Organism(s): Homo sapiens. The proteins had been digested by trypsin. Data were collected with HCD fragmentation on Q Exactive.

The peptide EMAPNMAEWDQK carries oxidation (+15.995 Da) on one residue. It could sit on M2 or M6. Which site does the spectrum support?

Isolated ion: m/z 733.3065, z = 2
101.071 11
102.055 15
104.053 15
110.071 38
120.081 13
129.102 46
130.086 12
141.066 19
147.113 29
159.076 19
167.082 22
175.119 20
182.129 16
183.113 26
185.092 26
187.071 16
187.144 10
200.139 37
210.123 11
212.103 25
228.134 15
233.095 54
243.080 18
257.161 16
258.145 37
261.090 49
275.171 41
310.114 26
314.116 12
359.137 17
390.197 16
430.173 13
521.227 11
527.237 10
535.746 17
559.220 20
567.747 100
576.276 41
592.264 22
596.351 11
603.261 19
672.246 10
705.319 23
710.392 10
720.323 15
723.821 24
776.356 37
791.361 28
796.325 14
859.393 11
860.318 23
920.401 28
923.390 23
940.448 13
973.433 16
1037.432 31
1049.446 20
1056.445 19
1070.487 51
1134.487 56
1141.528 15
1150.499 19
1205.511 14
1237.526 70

The location is M6: EMAPNM[Oxidation]AEWDQK. The modification must be on M6, not on M2, to fit b2 at 261.090, y9 2+ at 567.747 and y9 at 1134.487.

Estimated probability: 99%
What each peak is:
y1: 147.113
y2: 275.171
y3: 390.197
y4: 576.276
y5: 705.319
y6: 776.356
y7: 923.390
y8: 1037.432
y9: 1134.487
y9 2+: 567.747
y10 2+: 603.261
b2: 261.090
y1-H2O: 129.102
y1-NH3: 130.086
y2-H2O: 257.161
y2-NH3: 258.145
y7-CH4SO: 859.393
y8-CH4SO: 973.433
y9-CH4SO: 1070.487
y9-CH4SO 2+: 535.746
y10-CH4SO: 1141.528
b2-H2O: 243.080
b3-H2O: 314.116
b6-H2O: 672.246
a1: 102.055
a2: 233.095
internal-PN: 212.103
internal-PNM[Oxidation]: 359.137
internal-WDQ: 430.173
internal-PNM[Oxidation]AE: 559.220
imm(Q): 101.071
imm(M): 104.053
Probably mixed in: QVSTEEAQAWC[Carbamidomethyl]R/2 at m/z 732.83, with y1 175.119, b2 228.134, y3 521.227, y4 592.264, y5 720.323, y6 791.361, y7 920.401, y8 1049.446, y9 1150.499, y10 1237.526